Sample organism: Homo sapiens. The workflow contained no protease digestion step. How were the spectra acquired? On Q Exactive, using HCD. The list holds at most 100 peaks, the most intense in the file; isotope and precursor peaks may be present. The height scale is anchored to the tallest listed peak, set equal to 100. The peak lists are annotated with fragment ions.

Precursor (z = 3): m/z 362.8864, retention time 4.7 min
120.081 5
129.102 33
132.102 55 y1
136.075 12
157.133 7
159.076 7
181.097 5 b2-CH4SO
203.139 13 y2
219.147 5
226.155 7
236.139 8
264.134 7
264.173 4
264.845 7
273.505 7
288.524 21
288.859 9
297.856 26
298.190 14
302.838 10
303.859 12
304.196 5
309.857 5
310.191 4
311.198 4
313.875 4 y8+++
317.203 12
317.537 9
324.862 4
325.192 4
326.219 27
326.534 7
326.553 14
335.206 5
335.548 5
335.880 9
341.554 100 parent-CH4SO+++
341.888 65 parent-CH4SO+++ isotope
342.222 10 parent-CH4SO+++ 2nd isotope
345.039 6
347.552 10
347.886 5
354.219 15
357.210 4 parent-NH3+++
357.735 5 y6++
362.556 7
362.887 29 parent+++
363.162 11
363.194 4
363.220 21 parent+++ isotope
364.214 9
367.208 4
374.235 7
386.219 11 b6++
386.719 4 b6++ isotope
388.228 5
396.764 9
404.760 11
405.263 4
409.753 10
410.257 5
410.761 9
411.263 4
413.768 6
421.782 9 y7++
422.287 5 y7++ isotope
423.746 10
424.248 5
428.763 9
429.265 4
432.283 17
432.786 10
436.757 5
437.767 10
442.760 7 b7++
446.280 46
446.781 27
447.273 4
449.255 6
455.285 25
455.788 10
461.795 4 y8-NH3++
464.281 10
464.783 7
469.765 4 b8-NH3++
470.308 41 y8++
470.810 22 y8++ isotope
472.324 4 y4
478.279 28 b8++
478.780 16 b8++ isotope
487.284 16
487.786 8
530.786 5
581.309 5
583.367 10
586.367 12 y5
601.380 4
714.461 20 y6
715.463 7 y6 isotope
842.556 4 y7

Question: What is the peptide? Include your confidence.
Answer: M[+15.9949]PKKNRIAI
Est. probability: 0.99